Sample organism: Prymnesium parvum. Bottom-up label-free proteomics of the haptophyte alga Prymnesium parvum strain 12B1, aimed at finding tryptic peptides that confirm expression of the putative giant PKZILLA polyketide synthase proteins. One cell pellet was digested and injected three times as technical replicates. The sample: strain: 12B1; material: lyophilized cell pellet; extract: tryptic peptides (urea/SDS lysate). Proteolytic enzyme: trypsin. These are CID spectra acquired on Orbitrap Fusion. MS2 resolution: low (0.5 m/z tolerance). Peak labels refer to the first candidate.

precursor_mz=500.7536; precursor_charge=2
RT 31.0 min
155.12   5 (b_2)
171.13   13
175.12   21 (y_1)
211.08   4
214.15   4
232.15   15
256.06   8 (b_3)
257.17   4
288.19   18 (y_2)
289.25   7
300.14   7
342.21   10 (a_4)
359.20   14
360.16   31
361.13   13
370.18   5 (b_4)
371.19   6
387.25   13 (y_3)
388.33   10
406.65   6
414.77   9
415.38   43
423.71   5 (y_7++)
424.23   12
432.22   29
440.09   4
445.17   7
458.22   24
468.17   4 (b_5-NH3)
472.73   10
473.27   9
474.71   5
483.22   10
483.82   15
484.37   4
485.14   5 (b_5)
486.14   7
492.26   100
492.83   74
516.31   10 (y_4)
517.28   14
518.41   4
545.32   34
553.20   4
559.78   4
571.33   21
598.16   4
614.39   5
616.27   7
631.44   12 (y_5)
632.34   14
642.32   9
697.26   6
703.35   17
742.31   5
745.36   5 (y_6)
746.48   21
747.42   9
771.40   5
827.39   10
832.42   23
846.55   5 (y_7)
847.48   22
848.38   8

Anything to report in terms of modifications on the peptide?
None.

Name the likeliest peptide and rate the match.
GPTNDEVLR 0.99

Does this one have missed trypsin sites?
Zero.